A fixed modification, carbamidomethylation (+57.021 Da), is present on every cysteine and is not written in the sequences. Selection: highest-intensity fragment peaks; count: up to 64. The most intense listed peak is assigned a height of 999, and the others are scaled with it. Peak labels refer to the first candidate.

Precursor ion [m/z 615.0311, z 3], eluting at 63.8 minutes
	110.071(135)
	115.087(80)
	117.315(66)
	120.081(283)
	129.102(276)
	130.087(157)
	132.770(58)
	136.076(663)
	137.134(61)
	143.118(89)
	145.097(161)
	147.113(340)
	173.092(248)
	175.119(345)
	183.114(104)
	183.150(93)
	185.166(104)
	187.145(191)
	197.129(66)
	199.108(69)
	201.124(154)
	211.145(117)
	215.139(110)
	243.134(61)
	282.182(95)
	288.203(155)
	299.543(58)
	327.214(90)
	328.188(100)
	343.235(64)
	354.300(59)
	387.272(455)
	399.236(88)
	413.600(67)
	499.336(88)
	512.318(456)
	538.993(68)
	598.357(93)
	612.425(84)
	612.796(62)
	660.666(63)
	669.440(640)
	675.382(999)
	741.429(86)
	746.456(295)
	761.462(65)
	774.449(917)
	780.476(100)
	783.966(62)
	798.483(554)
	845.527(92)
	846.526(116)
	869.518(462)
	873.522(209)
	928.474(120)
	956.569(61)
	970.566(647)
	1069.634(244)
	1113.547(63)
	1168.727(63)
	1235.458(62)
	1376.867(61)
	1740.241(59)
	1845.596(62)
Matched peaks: 147.113 (y1 +K) | 343.235 (y3 +PV) | 499.336 (y4 +R) | 612.425 (y5 +L) | 669.440 (y6 +G) | 798.483 (y7 +E) | 869.518 (y8 +A) | 970.566 (y9 +T) | 1069.634 (y10 +V) | 399.236 (b3 +RLE) | 512.318 (b4 +I) | 675.382 (b5 +Y) | 774.449 (b6 +V) | 873.522 (b7 +V) | 129.102 (y1-H2O) | 130.087 (y1-NH3) | 780.476 (y7-H2O) | 746.456 (a6) | 845.527 (a7) | 145.097 (internal TA-CO) | 173.092 (internal TA) | 183.114 (internal VT-H2O) | 197.129 (internal PV) | 201.124 (internal VT) | 215.139 (internal LE-CO) | 243.134 (internal LE) | 327.214 (internal GLR) | 136.076 (imm Y)
Putative peptide: RLEIYVVTAEGLRPVK, 99%
Modifications: none | Formula: C84H143N23O23 | Mass error: -0.7 ppm | Intensity explained: 69% | Bond coverage: 12 of 15 | Observed mass: 1842.071 Da | Residues the ladder does not order: R1-E3, P14-V15

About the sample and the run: Sample species: Homo sapiens. Sample conditions: clinical group: histologically normal; time: adult; material: liver; extract: basic reversed-phase peptide fractionation; method: basic reversed-phase fractionation, LTQ Orbitrap Elite; fraction: 13. Fragmentation mode: HCD.